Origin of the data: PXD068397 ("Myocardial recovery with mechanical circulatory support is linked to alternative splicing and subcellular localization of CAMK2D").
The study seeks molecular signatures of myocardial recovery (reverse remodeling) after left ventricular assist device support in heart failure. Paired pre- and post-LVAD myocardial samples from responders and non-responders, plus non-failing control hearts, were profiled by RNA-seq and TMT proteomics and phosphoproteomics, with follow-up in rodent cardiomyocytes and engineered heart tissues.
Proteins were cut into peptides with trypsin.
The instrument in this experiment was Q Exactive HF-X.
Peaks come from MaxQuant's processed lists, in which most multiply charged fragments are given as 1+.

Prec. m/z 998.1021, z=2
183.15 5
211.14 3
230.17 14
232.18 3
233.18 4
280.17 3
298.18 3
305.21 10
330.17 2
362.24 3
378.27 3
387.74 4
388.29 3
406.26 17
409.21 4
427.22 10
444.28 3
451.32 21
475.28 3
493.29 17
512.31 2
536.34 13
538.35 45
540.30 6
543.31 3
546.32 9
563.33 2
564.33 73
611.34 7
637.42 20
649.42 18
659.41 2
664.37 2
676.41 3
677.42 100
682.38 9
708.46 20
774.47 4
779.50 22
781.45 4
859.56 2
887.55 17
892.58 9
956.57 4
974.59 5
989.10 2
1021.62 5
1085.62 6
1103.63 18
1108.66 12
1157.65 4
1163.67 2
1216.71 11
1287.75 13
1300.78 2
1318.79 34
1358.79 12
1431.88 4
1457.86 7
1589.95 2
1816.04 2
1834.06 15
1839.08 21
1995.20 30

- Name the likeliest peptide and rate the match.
  * [TMTpro]-TSALPISEIAAVSK[TMTpro] [99%]

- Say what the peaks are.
  183.15	internal-LP-CO
211.14	internal-LP
280.17	internal-PIS-H2O
298.18	internal-PIS
305.21	intact tag
330.17	internal-ISE
378.27	a1
406.26	b1
427.22	internal-PISE
451.32	y1
475.28	b2-H2O
493.29	b2
536.34	a3
538.35	y2
540.30	internal-PISEI
546.32	b3-H2O
564.33	b3
611.34	internal-PISEIA
637.42	y3
649.42	a4
659.41	b4-H2O
677.42	b4
708.46	y4
774.47	b5
779.50	y5
859.56	a6
887.55	b6
892.58	y6
956.57	b7-H2O
974.59	b7
989.10	parent-H2O^2
1021.62	y7
1085.62	b8-H2O
1103.63	b8
1108.66	y8
1216.71	b9
1287.75	b10
1300.78	y10-H2O
1318.79	y10
1358.79	b11
1431.88	y11
1457.86	b12
1589.95	y13
1995.20	parent

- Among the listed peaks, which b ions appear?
  b1, b2, b3, b4, b5, b6, b7, b8, b9, b10, b11 and b12.